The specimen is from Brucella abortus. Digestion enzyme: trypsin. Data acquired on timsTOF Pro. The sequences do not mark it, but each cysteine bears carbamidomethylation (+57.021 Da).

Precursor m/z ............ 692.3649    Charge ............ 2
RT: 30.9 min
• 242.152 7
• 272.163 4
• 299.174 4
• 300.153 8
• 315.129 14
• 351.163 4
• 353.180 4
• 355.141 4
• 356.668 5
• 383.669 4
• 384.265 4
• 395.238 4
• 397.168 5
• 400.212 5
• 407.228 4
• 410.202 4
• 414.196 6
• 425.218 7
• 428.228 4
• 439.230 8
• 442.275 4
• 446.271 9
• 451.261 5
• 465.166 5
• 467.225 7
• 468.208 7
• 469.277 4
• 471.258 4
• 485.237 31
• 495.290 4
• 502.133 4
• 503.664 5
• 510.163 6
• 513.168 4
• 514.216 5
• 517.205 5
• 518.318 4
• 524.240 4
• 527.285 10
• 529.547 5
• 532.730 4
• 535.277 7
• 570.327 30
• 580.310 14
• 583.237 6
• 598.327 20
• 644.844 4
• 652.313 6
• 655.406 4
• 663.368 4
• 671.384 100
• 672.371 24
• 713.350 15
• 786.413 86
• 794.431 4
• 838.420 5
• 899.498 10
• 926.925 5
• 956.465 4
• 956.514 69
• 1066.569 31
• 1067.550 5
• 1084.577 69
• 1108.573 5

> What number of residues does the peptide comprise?
Number of residues: 14.

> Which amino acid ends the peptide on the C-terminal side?
Arginine, i.e. R.

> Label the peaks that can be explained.
446.27 y4, 671.38 y7, 786.41 y8, 899.50 y9, 956.51 y10, 1084.58 y11, 300.15 b3, 485.24 b5, 598.33 b6, 713.35 b7, 1108.57 b12, 1066.57 y11-H2O, 1067.55 y11-NH3, 410.20 b4-H2O, 467.23 b5-H2O, 468.21 b5-NH3, 580.31 b6-H2O, 272.16 a3, 570.33 a6, 242.15 internal IQ, 299.17 internal IQG

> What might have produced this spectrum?
GEIQGIDPGAGLTR (99%)

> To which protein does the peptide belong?
Glycine betaine/L-proline ABC transporter, periplasmic glycine betaine-binding protein, hypothetical (BruAb2_0494, Q578M1), residues 144 to 157.

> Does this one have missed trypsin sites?
No, none.

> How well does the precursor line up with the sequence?
The calculated m/z equals 692.3650; accordingly, the error equals -0.1 ppm.

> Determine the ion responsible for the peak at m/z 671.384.
The peak at m/z 671.384 belongs to y7, i.e. the last 7 residues (PGAGLTR), charge 1+.